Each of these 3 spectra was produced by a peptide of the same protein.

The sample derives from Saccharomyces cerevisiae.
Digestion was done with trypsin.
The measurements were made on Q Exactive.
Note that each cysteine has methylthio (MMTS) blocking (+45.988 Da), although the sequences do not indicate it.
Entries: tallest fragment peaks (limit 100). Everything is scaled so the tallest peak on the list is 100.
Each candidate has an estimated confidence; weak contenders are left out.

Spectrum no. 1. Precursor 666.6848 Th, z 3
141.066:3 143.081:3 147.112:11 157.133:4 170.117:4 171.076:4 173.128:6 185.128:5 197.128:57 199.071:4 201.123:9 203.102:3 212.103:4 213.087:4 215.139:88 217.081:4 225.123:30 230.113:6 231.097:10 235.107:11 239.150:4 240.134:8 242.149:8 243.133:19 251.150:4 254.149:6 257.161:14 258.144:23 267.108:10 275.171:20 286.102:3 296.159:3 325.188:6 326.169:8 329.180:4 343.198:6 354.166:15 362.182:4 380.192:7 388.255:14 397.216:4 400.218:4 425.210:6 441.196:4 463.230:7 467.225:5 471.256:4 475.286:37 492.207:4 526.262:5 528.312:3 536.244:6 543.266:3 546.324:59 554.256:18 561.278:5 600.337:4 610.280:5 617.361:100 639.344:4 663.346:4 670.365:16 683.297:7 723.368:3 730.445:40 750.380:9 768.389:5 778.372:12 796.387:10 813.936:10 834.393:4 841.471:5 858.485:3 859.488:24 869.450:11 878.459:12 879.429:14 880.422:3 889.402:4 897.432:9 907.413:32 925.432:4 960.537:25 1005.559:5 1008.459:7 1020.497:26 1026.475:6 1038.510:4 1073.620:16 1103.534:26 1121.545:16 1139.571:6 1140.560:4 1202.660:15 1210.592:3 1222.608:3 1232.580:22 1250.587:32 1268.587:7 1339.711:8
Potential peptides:
#1 ELESSIHELTEIAASLQK, probability 99%
Fragment matches: 143.081 internal AA, 147.112 y(1), 157.133 internal IA-CO, 173.128 internal SI-CO, 185.128 internal IA, 199.071 internal ES-H2O, 201.123 internal SI, 203.102 internal TE-CO, 212.103 internal AAS-H2O, 213.087 internal TE-H2O, 215.139 a(2), 217.081 internal ES, 225.123 b(2)-H2O, 230.113 internal AAS, 231.097 internal TE, 242.149 internal LQ, 243.133 b(2), 251.150 internal IH, 257.161 y(2)-H2O, 258.144 y(2)-NH3, 267.108 internal HE, 275.171 y(2), 329.180 internal SLQ, 343.198 internal IAAS, 354.166 b(3)-H2O, 362.182 internal IHE-H2O, 380.192 internal IHE, 388.255 y(3), 400.218 internal ASLQ, 441.196 b(4)-H2O, 467.225 internal SIHE, 475.286 y(4), 528.312 y(5)-H2O, 546.324 y(5), 561.278 b(10)-H2O^2+, 600.337 y(6)-NH3, 617.361 y(6), 670.365 y(12)^2+, 730.445 y(7), 768.389 a(7), 778.372 b(7)-H2O, 796.387 b(7), 813.936 y(15)^2+, 841.471 y(8)-H2O, 859.488 y(8), 869.450 y(16)-H2O^2+, 878.459 y(16)^2+, 897.432 a(8), 907.413 b(8)-H2O, 925.432 b(8), 960.537 y(9), 1020.497 b(9)-H2O, 1038.510 b(9), 1073.620 y(10), 1121.545 b(10)-H2O, 1202.660 y(11), 1250.587 b(11)-H2O, 1339.711 y(12)

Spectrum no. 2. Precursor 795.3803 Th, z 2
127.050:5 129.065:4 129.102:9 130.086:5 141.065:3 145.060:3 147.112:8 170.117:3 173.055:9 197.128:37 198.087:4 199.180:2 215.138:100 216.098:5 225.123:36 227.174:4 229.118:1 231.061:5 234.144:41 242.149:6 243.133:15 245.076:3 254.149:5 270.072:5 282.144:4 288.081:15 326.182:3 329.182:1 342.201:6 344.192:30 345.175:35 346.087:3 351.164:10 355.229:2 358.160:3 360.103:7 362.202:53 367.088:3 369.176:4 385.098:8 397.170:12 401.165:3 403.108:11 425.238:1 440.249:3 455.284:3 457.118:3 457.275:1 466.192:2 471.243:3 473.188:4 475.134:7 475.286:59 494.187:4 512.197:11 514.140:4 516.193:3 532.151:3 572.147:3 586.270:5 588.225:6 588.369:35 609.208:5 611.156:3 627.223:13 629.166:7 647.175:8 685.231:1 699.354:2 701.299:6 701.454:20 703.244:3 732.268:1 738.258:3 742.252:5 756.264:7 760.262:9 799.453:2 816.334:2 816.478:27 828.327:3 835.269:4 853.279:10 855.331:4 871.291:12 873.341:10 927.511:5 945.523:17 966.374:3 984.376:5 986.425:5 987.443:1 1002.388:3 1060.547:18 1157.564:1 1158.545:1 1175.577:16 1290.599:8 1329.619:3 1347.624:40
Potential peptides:
#1 ELGDDDEDLLIQSK, probability 99%
Fragment matches: 129.102 y(1)-H2O, 130.086 y(1)-NH3, 145.060 internal GD-CO, 147.112 y(1), 173.055 internal GD, 198.087 internal QS-H2O, 199.180 internal LL-CO, 215.138 a(2), 216.098 internal QS, 225.123 b(2)-H2O, 227.174 internal LL, 229.118 internal DL, 231.061 internal DD, 234.144 y(2), 242.149 internal IQ, 243.133 b(2), 245.076 internal DE, 282.144 b(3)-H2O, 288.081 internal GDD, 329.182 internal IQS, 342.201 internal DLL, 344.192 y(3)-H2O, 345.175 y(3)-NH3, 346.087 internal DDD, 358.160 internal EDL, 360.103 internal DDE, 362.202 y(3), 397.170 b(4)-H2O, 401.165 internal LGDD, 403.108 internal GDDD, 455.284 internal DLLI, 457.275 y(4)-H2O, 471.243 internal EDLL, 473.188 internal DEDL, 475.286 y(4), 512.197 b(5)-H2O, 588.369 y(5), 627.223 b(6)-H2O, 701.454 y(6), 756.264 b(7)-H2O, 799.453 y(7)-NH3, 816.478 y(7), 871.291 b(8)-H2O, 927.511 y(8)-H2O, 945.523 y(8), 984.376 b(9)-H2O, 1002.388 b(9), 1060.547 y(9), 1157.564 y(10)-H2O, 1158.545 y(10)-NH3, 1175.577 y(10), 1290.599 y(11), 1329.619 y(12)-H2O, 1347.624 y(12)

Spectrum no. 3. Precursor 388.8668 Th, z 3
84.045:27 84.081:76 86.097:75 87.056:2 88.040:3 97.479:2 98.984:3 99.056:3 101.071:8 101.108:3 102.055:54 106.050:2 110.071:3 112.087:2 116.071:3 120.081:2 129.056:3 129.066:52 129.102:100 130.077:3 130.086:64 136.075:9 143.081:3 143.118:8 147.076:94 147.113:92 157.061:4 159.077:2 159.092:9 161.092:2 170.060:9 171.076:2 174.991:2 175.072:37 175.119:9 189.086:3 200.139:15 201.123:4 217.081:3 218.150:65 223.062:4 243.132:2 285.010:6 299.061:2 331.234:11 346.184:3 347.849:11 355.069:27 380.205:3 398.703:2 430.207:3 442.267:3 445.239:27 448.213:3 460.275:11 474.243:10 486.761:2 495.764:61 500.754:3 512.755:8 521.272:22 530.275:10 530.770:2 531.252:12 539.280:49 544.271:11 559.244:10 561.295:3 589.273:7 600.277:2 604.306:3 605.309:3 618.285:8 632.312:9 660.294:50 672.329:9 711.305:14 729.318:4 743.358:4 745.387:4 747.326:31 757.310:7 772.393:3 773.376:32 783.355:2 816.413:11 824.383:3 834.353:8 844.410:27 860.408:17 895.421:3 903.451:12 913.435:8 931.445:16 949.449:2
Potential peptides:
#1 SSTTRGDEIAK, probability 99%
Fragment matches: 84.045 imm E-H2O, 84.081 imm K-NH3, 86.097 imm L/I, 88.040 imm D, 101.108 imm K, 102.055 imm E, 112.087 imm R-NH3, 129.102 y(1)-H2O, 130.086 y(1)-NH3, 147.076 a(2), 147.113 y(1), 157.061 b(2)-H2O, 161.092 internal ST-CO, 171.076 internal ST-H2O, 175.072 b(2), 189.086 internal ST, 200.139 y(2)-H2O, 201.123 y(2)-NH3, 218.150 y(2), 243.132 internal EI, 331.234 y(3), 430.207 internal TRGD, 442.267 y(4)-H2O, 445.239 y(8)^2+, 460.275 y(4), 486.761 y(9)-H2O^2+, 495.764 y(9)^2+, 530.275 y(10)-H2O^2+, 530.770 y(10)-NH3^2+, 539.280 y(10)^2+, 834.353 b(8)

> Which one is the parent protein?
Transcriptional activator of sulfur metabolism MET4 (MET4, P32389).

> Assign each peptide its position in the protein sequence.
SSTTRGDEIAK (515-525), ELGDDDEDLLIQSK (588-601), ELESSIHELTEIAASLQK (613-630).

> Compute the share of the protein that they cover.
Out of 672 residues, 43; that is 6%.